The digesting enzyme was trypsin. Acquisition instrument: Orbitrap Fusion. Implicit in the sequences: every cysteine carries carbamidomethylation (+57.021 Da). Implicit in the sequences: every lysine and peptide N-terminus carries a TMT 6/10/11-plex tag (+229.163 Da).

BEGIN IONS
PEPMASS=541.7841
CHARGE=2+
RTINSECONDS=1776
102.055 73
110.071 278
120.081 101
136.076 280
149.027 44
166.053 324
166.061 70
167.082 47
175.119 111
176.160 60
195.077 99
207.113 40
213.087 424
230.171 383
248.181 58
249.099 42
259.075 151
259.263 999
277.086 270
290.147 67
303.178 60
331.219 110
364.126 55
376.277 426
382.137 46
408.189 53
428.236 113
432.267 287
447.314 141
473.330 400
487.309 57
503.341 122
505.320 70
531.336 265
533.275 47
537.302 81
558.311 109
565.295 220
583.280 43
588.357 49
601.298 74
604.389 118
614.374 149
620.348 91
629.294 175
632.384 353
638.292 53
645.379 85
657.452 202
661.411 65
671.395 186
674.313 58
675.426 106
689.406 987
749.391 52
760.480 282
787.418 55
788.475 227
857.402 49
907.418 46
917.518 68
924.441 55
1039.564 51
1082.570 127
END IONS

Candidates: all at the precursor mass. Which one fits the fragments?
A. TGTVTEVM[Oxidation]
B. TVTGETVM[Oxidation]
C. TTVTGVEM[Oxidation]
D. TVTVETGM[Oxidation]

Answer: C
How many b and y ions match? 5 for A, 5 for B, 8 for C and 4 for D.

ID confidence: 99%
Fragment ions: 166.05 is y1+ +M[Oxidation], 331.22 is b1+ +T, 432.27 is b2+ +T, 531.34 is b3+ +V, 632.38 is b4+ +T, 689.41 is b5+ +G, 788.48 is b6+ +V, 917.52 is b7+ +E, 277.09 is y2-H2O+, 614.37 is b4-H2O+, 671.40 is b5-H2O+, 503.34 is a3+, 604.39 is a4+, 661.41 is a5+, 760.48 is a6+, 533.28 is prec-NH3++, 1082.57 is prec+, 102.06 is imm(E), 230.17 is tag ion